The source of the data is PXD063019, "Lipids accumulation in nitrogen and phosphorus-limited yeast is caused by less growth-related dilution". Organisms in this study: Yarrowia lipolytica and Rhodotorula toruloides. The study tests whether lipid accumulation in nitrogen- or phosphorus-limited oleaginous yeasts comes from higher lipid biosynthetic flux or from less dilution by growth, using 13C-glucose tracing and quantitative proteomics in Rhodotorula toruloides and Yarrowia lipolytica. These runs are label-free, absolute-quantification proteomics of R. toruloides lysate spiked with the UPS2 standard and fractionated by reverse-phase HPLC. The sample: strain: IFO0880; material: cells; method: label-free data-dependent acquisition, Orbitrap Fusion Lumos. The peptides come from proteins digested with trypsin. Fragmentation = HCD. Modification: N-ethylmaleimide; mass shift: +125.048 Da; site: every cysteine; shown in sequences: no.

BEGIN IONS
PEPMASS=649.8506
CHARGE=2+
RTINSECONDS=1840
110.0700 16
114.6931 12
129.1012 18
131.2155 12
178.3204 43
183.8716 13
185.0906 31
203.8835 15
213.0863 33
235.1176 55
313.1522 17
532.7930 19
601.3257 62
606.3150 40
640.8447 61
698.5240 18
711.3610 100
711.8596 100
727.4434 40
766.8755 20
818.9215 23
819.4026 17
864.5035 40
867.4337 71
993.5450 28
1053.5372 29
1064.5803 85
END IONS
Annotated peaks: 727.44: y7, 864.50: y8 +H, 993.55: y9 +E, 1064.58: y10 +A, 532.79: y10^2+, 601.33: y11^2+ +H, 235.12: b2 +PH, 640.84: prec-H2O^2+, 110.07: imm. H
Best candidate: PHAEHGAILTPR (90%)
Modified residues: none; Chemical formula: C57H91N19O16; Explained intensity: 40%; Source protein: Proteophosphoglycan ppg4 (FGENESH: predicted gene_9.152, A0A0K3CKI1); Position in protein: 672-683; Protein's organism: Rhodotorula toruloides; Measured neutral mass: 1297.687 Da; Order not shown by the fragments: G6-R12